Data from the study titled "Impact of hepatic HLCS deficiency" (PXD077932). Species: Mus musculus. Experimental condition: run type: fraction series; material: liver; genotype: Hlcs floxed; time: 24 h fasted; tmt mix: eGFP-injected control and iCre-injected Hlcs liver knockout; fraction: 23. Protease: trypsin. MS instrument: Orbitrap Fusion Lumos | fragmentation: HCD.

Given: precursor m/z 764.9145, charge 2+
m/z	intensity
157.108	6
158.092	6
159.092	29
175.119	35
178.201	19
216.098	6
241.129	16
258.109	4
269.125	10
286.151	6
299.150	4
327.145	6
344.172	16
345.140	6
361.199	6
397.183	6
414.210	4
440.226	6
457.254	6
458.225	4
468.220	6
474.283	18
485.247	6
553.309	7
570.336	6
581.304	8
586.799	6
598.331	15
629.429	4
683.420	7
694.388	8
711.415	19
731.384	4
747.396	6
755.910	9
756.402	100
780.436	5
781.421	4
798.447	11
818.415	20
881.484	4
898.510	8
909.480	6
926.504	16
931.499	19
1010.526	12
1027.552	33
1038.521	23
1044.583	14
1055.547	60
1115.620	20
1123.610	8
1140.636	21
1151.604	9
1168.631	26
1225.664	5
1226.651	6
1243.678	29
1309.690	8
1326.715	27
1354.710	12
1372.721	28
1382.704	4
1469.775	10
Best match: REQALLSQELWR (firm, 99%)
PTMs: none
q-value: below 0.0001
Source protein: Hydroxyproline dehydrogenase (Prodh2, Q8VCZ9)
Protein positions: 438-449
Precursor neutral mass: 1527.814 Da
Residues whose order the peaks leave open: none
Peak assignments: [(756.402, "precursor-17^2"), (1055.547, "b(9)"), (175.119, "y(1)"), (1027.552, "y(8)-17"), (1243.678, "y(10)"), (159.092, "immonium W"), (1372.721, "y(11)"), (1326.715, "a(11)"), (1168.631, "b(10)"), (1038.521, "b(9)-17"), (1140.636, "a(10)"), (1115.620, "y(9)"), (818.415, "y(6)"), (931.499, "y(7)"), (711.415, "b(6)"), (474.283, "y(3)"), (344.172, "y(2)-17"), (926.504, "b(8)"), (598.331, "b(5)"), (1044.583, "y(8)"), (1354.710, "b(11)"), (798.447, "b(7)"), (269.125, "b(2)-17"), (1151.604, "b(10)-17"), (755.910, "precursor-18^2"), (694.388, "b(6)-17"), (581.304, "b(5)-17"), (898.510, "a(8)"), (683.420, "a(6)"), (1226.651, "y(10)-17"), (158.092, "y(1)-17"), (361.199, "y(2)"), (457.254, "y(3)-17"), (216.098, "int. SQ"), (468.220, "b(4)-17"), (485.247, "b(4)"), (286.151, "b(2)"), (157.108, "y(1)-18"), (345.140, "int. SQE"), (570.336, "a(5)"), (397.183, "b(3)-17"), (909.480, "b(8)-17"), (780.436, "b(7)-18"), (1225.664, "y(10)-18"), (458.225, "int. LSQE"), (731.384, "y(5)"), (781.421, "b(7)-17"), (258.109, "int. EQ"), (414.210, "b(3)")]